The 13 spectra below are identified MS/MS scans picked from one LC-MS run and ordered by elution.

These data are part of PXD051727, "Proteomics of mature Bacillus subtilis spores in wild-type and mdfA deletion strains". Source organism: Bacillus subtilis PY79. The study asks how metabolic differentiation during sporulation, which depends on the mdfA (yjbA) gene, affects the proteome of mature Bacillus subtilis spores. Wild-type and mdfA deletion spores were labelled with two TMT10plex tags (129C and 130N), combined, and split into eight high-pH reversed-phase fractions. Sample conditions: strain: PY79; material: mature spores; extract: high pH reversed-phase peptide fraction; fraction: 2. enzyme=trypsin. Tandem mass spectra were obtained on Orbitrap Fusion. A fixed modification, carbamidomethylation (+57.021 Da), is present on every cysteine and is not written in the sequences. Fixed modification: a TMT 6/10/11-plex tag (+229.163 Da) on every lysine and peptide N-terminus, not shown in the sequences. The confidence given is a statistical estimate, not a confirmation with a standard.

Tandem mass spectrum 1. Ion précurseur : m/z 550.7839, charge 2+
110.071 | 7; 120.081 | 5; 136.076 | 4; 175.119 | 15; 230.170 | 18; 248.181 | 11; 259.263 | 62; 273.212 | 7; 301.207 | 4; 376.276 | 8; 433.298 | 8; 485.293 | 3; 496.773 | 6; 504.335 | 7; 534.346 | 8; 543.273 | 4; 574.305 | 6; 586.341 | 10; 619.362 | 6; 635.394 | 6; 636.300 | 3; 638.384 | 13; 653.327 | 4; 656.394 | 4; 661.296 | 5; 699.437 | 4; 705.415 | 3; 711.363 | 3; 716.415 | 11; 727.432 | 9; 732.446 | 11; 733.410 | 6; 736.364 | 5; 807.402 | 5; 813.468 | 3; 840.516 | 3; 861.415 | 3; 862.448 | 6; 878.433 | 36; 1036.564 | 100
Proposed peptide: AM[+15.9949]TTFER
Confidence in the match: good, 90%
Mods: oxidation on M2 | Mass error: -0.2 ppm | Intensity explained: 20% | From protein: Fructose-1,6-bisphosphatase class 3 (fbp, Q45597) | Residues whose order the peaks leave open: T3-E6
Ion assignments: whole tag (230.170), y1 (175.119), b4-CH4SO (586.341), a1 (273.212), b6-CH4SO (862.448), b5-CH4SO (733.410), y6-CH4SO (736.364), imm(F) (120.081), y5 (653.327), b1 (301.207), y5-NH3 (636.300), b3-CH4SO (485.293)

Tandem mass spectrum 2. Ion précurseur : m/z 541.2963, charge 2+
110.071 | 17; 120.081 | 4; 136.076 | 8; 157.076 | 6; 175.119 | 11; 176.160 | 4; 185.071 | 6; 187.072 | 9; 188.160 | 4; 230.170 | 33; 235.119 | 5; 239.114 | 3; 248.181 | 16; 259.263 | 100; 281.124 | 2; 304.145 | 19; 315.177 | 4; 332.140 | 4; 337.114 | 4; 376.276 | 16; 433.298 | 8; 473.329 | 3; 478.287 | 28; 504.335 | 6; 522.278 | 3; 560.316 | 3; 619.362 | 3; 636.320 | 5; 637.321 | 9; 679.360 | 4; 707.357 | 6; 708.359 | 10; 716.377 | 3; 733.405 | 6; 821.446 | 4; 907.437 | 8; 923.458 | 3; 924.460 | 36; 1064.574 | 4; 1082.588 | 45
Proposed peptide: YENALSR
Confidence in the match: good, 90%
Mods: only the fixed ones | Mass error: +1.3 ppm | Intensity explained: 15% | From protein: Putative endonuclease MutS2 (mutSB, P94545) | Residues whose order the peaks leave open: Y1-E2, L5-S6
Ion assignments: whole tag (230.170), y1 (175.119), imm(Y) (136.076), b4 (707.357), b3 (636.320), a4 (679.360), b2 (522.278), y5 (560.316)

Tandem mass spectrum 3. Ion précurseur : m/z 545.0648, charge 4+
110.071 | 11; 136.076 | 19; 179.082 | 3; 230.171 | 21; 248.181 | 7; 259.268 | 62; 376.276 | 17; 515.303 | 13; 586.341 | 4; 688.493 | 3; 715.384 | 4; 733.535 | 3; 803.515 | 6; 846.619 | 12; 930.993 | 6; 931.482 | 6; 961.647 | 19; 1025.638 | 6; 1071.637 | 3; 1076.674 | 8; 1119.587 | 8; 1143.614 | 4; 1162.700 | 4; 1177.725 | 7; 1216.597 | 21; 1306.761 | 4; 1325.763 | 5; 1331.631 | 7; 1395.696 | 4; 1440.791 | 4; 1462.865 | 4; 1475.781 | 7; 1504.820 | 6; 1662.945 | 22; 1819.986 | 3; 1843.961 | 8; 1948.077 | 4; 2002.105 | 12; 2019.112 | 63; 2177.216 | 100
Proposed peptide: AVDAERETDDLKK
Confidence in the match: firm, 99%
Mods: only the fixed ones | Mass error: -0.3 ppm | Intensity explained: 31% | From protein: Ribonuclease R (rnr, O32231) | Residues whose order the peaks leave open: A1-D3
Ion assignments: y10 (1662.945), whole tag (230.171), b9 (1216.597), y4 (961.647), y1 (376.276), b3 (515.303), y3 (846.619), y5 (1076.674), b10 (1331.631), y6 (1177.725), y7 (1306.761), y8 (1462.865), b5 (715.384), b4 (586.341), y2 (733.535)

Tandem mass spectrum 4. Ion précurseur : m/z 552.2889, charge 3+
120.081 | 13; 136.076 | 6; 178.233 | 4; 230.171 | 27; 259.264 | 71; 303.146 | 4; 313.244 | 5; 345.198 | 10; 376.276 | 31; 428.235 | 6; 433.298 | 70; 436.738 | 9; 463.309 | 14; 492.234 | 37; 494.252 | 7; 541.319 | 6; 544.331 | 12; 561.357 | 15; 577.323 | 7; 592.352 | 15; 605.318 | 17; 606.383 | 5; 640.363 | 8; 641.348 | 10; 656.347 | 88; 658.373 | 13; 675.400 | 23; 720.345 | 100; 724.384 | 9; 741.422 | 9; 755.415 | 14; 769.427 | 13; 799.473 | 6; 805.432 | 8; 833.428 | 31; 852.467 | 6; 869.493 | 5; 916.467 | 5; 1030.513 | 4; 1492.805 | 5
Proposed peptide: DM[+15.9949]LDIM[+15.9949]NQGK
Confidence in the match: firm, 99%
Mods: oxidation on M2 and oxidation on M6 | Mass error: -1.4 ppm | Intensity explained: 70% | From protein: Uncharacterized protein YhfM (yhfM, O07611) | Residues whose order the peaks leave open: none
Ion assignments: b4 (720.345), b4-CH4SO (656.347), y2 (433.298), b2 (492.234), b5 (833.428), y1 (376.276), whole tag (230.171), y4 (675.400), b3 (605.318), y3 (561.357), b5-CH4SO (769.427), y4-NH3 (658.373), y3-NH3 (544.331), b1 (345.198), a5 (805.432), a3 (577.323), b3-CH4SO (541.319), b2-CH4SO (428.235), b6-CH4SO (916.467), b7-CH4SO (1030.513)

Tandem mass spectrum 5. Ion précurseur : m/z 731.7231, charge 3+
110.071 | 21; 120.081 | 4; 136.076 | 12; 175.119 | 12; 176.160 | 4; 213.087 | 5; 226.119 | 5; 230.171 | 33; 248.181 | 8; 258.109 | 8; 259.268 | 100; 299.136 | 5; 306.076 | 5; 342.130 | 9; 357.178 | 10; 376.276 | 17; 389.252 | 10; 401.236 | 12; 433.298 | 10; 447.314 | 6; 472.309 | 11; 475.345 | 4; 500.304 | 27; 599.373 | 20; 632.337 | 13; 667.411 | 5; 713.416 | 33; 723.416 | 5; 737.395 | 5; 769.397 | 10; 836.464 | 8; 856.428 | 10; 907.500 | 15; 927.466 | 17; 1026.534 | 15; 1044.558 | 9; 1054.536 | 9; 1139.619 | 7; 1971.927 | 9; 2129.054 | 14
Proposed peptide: GNVVNPDEIVASHGADTLR
Confidence in the match: firm, 99%
Mods: only the fixed ones | Mass error: +3.9 ppm | Intensity explained: 50% | From protein: Leucine--tRNA ligase (leuS, P36430) | Residues whose order the peaks leave open: G1-N2, P6-E8, G14-D16, T17-L18
Ion assignments: b5 (713.416), whole tag (230.171), b3 (500.304), imm(H) (110.071), b4 (599.373), y9 (927.466), y10 (1026.534), y6 (632.337), y1 (175.119), b2 (401.236), a3 (472.309), y7 (769.397), y8 (856.428), y3 (389.252), b8 (1054.536), PDE internal (342.130), y11 (1139.619), PD internal (213.087)

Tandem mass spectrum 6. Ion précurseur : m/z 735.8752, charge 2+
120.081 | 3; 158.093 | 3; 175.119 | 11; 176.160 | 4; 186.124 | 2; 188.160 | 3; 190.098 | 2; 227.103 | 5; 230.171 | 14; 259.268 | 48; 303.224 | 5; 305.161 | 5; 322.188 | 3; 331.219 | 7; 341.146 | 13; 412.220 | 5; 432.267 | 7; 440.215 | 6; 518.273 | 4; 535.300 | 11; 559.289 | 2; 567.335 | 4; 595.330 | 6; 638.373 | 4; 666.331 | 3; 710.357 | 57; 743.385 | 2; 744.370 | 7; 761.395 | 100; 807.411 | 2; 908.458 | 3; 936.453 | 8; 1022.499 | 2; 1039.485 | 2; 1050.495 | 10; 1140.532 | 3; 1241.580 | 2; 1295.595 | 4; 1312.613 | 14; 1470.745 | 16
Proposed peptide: TTYDPENVFR
Confidence in the match: firm, 99%
Mods: only the fixed ones | Mass error: +0.3 ppm | Intensity explained: 77% | From protein: Uncharacterized FAD-linked oxidoreductase YgaK (ygaK, Q796Y5) | Residues whose order the peaks leave open: none
Ion assignments: y6 (761.395), b4 (710.357), prec (1470.745), whole tag (230.171), PEN internal (341.146), y4 (535.300), y1 (175.119), b7 (1050.495), b6 (936.453), b2 (432.267), b1 (331.219), y6-NH3 (744.370), PENV internal (440.215), b3 (595.330), y2-NH3 (305.161), PE internal (227.103), a1 (303.224), y4-NH3 (518.273), a3 (567.335), imm(F) (120.081), y9 (1140.532), y2 (322.188), a6 (908.458), y1-NH3 (158.093), a7 (1022.499), y6-H2O (743.385), b5 (807.411), y8 (1039.485)

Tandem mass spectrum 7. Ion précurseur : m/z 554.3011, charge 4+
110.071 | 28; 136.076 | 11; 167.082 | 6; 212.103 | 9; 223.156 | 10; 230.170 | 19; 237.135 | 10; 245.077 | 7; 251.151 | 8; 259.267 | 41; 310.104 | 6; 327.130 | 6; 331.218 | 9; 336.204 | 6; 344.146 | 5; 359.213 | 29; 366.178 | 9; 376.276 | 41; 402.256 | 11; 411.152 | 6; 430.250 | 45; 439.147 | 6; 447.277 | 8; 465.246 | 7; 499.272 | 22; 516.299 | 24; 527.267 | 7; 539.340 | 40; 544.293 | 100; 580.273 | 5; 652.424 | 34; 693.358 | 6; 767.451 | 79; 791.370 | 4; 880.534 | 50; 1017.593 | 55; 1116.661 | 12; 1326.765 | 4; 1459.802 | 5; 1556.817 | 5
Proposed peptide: EANPNDEVVHIDLYK
Confidence in the match: firm, 99%
Mods: only the fixed ones | Mass error: +0.9 ppm | Intensity explained: 86% | From protein: FMN-dependent NADH:quinone oxidoreductase 2 (azoR2, O32224) | Residues whose order the peaks leave open: P4-N5, D6-V8
Ion assignments: b3 (544.293), y4 (767.451), y6 (1017.593), y5 (880.534), b2 (430.250), y1 (376.276), y2 (539.340), y3 (652.424), b1 (359.213), imm(H) (110.071), a3 (516.299), whole tag (230.170), y7 (1116.661), imm(Y) (136.076), a2 (402.256), VH internal (237.135), HI-CO internal (223.156), NP internal (212.103), HID internal (366.178), a1 (331.218), HI internal (251.151), b3-NH3 (527.267), DE internal (245.077), EVVH internal (465.246), VVH internal (336.204), PND internal (327.130), y11-NH3 (1556.817), y10 (1459.802), DEV internal (344.146), y9-H2O (1326.765)

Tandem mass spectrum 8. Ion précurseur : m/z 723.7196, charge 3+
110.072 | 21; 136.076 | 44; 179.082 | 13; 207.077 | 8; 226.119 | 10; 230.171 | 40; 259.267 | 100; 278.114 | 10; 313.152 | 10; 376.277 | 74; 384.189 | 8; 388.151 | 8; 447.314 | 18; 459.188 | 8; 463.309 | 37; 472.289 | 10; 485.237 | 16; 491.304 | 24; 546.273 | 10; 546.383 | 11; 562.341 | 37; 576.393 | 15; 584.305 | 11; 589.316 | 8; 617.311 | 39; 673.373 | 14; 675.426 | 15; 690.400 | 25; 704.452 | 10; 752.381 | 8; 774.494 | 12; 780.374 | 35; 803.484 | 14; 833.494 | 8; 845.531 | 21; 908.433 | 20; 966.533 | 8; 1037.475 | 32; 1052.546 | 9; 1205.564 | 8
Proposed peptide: SDNAYQEVSLEQLSK
Confidence in the match: firm, 99%
Mods: only the fixed ones | Mass error: +0.1 ppm | Intensity explained: 47% | From protein: Fe(3+)-citrate-binding protein YfmC (yfmC, O34348) | Residues whose order the peaks leave open: S1-N3, V8-L10
Ion assignments: y1 (376.277), imm(Y) (136.076), whole tag (230.171), b4 (617.311), y2 (463.309), b5 (780.374), b7 (1037.475), b6 (908.433), y3 (576.393), b3 (546.273), y4 (704.452), y5 (833.494), a4 (589.316), a5 (752.381), b9-H2O (1205.564)

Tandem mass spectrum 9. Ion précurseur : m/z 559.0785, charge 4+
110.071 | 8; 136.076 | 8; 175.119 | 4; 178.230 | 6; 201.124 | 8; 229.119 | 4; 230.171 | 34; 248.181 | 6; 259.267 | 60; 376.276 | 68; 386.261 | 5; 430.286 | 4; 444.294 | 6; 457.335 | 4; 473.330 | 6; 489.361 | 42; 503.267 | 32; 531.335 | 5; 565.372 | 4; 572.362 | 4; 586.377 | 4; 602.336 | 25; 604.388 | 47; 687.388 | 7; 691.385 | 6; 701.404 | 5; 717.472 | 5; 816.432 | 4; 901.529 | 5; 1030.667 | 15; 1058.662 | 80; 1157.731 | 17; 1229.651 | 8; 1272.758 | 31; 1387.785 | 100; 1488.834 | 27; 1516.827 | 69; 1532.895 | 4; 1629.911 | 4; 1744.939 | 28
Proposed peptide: ASDVVKVDDELDLK
Confidence in the match: firm, 99%
Mods: only the fixed ones | Mass error: +1.2 ppm | Intensity explained: 82% | From protein: Small ribosomal subunit protein bS1 homolog (ypfD, P38494) | Residues whose order the peaks leave open: A1-D3
Ion assignments: b9 (1387.785), b6 (1058.662), b10 (1516.827), y1 (376.276), y3 (604.388), y2 (489.361), whole tag (230.171), b3 (503.267), b8 (1272.758), b12 (1744.939), a10 (1488.834), b4 (602.336), b7 (1157.731), a6 (1030.667), LD-CO internal (201.124), KVDD internal (687.388), b5 (701.404), y4 (717.472), y3-H2O (586.377), KVD internal (572.362), y9 (1532.895), VK internal (457.335), LD internal (229.119), b11 (1629.911)

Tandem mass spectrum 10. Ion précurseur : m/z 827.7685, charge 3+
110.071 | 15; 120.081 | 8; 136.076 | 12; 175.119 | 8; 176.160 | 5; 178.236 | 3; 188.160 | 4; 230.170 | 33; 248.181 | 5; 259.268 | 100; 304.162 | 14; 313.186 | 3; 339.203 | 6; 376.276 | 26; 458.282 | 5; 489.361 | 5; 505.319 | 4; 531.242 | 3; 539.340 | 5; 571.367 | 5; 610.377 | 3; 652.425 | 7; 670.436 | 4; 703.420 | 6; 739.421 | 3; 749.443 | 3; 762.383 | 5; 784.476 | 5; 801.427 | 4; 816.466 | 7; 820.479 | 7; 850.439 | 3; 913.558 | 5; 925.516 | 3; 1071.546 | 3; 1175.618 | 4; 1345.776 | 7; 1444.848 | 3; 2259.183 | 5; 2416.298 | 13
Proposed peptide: AITYAALQENVDLTDEEK
Confidence in the match: good, 90%
Mods: only the fixed ones | Mass error: -8.7 ppm | Intensity explained: 24% | From protein: Cytidylate kinase (cmk, P38493) | Residues whose order the peaks leave open: A1-A5, L7-L13, T14-E16
Ion assignments: whole tag (230.170), y1 (376.276), imm(Y) (136.076), b6 (820.479), y2 (505.319), b5 (749.443), y5 (850.439)

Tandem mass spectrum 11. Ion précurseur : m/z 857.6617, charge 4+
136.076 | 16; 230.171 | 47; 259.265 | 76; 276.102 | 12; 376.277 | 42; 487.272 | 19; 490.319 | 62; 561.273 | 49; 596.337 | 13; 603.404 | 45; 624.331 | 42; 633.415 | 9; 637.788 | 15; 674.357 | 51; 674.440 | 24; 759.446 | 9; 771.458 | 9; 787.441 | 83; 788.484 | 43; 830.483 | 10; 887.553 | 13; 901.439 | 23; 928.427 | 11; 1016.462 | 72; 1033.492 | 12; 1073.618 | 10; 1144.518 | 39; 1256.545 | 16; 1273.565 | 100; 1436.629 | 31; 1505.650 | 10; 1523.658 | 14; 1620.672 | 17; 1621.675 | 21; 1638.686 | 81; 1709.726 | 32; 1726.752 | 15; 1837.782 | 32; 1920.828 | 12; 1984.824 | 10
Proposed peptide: QEHYNDQEYSDAQM[+15.9949]QLEDAVNALNK
Confidence in the match: firm, 99%
Mods: oxidation on M14 | Mass error: +4.0 ppm | Intensity explained: 73% | From protein: Uncharacterized protein YtzC (ytzC, O32073) | Residues whose order the peaks leave open: Q1-E2, Y4-N5, Q15-E17, D18-A19
Ion assignments: b8 (1273.565), b11 (1638.686), b6 (1016.462), y2 (490.319), whole tag (230.171), y3 (603.404), y5 (788.484), y1 (376.277), b3 (624.331), b7 (1144.518), b13 (1837.782), b12 (1709.726), b9 (1436.629), y4 (674.440), b5 (901.439), b11-NH3 (1621.675), b2 (487.272), b11-H2O (1620.672), imm(Y) (136.076), b8-NH3 (1256.545), b10 (1523.658), a3 (596.337), y6 (887.553), b14-CH4SO (1920.828), QM[+15.9949] internal (276.102), y8 (1073.618), b10-H2O (1505.650), b14 (1984.824), y5-NH3 (771.458)

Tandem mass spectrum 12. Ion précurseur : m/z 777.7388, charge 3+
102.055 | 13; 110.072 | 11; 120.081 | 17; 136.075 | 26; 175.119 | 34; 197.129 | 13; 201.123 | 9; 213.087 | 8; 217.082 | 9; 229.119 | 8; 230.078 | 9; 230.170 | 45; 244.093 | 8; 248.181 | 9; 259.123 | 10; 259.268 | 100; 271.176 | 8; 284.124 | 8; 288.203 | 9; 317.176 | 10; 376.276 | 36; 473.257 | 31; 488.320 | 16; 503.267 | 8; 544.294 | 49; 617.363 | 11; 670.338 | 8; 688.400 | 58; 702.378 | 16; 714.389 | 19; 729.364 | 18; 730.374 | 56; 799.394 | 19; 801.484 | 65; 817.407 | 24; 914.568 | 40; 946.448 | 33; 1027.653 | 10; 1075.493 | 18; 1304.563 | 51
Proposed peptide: QDAWSEENDLLLAETVLR
Confidence in the match: firm, 99%
Mods: only the fixed ones | Mass error: -0.5 ppm | Intensity explained: 68% | From protein: Prespore-specific transcriptional regulator RsfA (rsfA, P39650) | Residues whose order the peaks leave open: Q1-D2, N8-D9, T15-V16
Ion assignments: y7 (801.484), y6 (688.400), b4 (730.374), b9 (1304.563), b3 (544.294), whole tag (230.170), y8 (914.568), y1 (175.119), b6 (946.448), b2 (473.257), b5 (817.407), b5-H2O (799.394), b7 (1075.493), a4 (702.378), y4 (488.320), imm(E) (102.055), y5 (617.363), y9 (1027.653), TV internal (201.123), SE internal (217.082), y2 (288.203), ND internal (230.078), DL internal (229.119), y2-NH3 (271.176), EN internal (244.093)

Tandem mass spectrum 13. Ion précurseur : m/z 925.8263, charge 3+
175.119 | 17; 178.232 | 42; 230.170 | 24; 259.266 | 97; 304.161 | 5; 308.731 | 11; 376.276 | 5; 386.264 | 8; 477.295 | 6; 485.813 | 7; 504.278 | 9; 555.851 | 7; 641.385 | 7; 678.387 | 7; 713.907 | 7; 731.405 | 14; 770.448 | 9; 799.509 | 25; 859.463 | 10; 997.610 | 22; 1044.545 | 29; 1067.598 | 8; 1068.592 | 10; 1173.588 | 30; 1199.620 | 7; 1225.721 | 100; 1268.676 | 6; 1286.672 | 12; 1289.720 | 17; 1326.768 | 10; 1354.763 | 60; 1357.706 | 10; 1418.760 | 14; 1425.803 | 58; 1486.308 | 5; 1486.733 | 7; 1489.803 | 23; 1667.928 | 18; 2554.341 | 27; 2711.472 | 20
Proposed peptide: M[+15.9949]KEPTLDEALEGQQQVTVER
Confidence in the match: firm, 99%
Mods: oxidation on M1 | Mass error: +1.6 ppm | Intensity explained: 61% | From protein: DEAD-box ATP-dependent RNA helicase CshA (cshA, P96614) | Residues whose order the peaks leave open: M1-D7, G12-Q13, Q15-V16, T17-V18
Ion assignments: b7-CH4SO (1225.721), b8-CH4SO (1354.763), b9-CH4SO (1425.803), y10 (1173.588), y9 (1044.545), b3-CH4SO (799.509), whole tag (230.170), b9 (1489.803), b5-CH4SO (997.610), b11-CH4SO (1667.928), b7 (1289.720), y1 (175.119), b8 (1418.760), y6 (731.405), y11 (1286.672), y12 (1357.706), y7 (859.463), y4 (504.278), y2 (304.161)